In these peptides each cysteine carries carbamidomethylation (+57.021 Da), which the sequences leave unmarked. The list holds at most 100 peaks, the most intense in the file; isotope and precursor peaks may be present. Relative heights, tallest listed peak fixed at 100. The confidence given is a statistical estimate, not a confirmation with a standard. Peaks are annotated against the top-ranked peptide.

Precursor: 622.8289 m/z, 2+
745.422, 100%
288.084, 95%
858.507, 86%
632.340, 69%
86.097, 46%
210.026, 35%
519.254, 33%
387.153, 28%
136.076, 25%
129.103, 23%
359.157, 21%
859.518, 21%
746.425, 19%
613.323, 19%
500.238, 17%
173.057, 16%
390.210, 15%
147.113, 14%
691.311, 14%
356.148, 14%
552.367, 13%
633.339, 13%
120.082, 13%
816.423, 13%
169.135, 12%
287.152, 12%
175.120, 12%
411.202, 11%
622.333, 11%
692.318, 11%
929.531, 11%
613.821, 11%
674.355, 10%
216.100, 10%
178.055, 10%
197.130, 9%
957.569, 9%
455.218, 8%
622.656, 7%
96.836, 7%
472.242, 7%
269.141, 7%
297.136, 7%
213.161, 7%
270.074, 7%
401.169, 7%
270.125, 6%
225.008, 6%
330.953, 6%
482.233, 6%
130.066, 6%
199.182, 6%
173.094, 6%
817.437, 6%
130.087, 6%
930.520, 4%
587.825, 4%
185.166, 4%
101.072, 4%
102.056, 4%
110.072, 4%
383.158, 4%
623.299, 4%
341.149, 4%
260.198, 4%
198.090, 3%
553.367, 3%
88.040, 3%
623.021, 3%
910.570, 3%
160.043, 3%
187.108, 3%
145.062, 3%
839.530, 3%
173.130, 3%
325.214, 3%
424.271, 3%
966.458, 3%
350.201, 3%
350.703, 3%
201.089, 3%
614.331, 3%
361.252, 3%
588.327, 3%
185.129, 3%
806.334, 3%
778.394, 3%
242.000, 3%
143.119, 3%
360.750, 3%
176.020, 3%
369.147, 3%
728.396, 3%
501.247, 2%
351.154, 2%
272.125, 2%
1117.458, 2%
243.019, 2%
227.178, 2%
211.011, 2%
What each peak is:
175.120	y1
390.210	y3
519.254	y4
632.340	y5
745.422	y6
858.507	y7
957.569	y8
173.057	b2
288.084	b3
387.153	b4
500.238	b5
613.323	b6
501.247	y4-H2O
728.396	y6-NH3
270.074	b3-H2O
88.040	a1
145.062	a2
359.157	a4
472.242	a5
185.166	int VL-CO
198.090	int NT-H2O
199.182	int LL-CO
213.161	int VL
216.100	int NT
227.178	int LL
272.125	int GDV
86.097	L/I immonium
102.056	E immonium
614.331	b6 M+1
633.339	y5 M+1
746.425	y6 M+1
859.518	y7 M+1
Candidate peptides: {"DGDVLLLENTR": "99%"}
Mods: none | Chemical formula: C52H89N15O20 | Calculated monoisotopic mass: 1243.6408 Da | Precursor mass error: +1.9 ppm | Backbone bonds with an ion: 8 of 10 | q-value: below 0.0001 | Neutral mass: 1243.643 Da | Stretches of unproven order: D1-G2, N9-T10

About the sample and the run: Enzyme: trypsin. Which instrument? Q Exactive.